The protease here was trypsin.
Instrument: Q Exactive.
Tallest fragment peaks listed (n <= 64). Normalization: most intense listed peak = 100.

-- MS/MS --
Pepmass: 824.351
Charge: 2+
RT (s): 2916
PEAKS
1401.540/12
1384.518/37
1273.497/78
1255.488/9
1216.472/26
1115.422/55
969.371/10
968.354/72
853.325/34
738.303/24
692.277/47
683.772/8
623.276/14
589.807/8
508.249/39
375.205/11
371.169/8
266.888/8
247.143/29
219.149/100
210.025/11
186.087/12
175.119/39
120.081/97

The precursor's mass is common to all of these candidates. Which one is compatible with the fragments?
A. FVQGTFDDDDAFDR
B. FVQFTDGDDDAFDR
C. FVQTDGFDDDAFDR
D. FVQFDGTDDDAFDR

A = FVQGTFDDDDAFDR.

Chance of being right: 99%
Labelled peaks: 120.081: F immonium, 175.119: y_1, 186.087: internal QG, 219.149: a_2, 247.143: b_2, 375.205: b_3, 508.249: y_4, 623.276: y_5, 692.277: y_12-18(2+), 738.303: y_6, 853.325: y_7, 968.354: y_8, 1115.422: y_9, 1216.472: y_10, 1255.488: y_11-18, 1273.497: y_11, 1384.518: y_12-17, 1401.540: y_12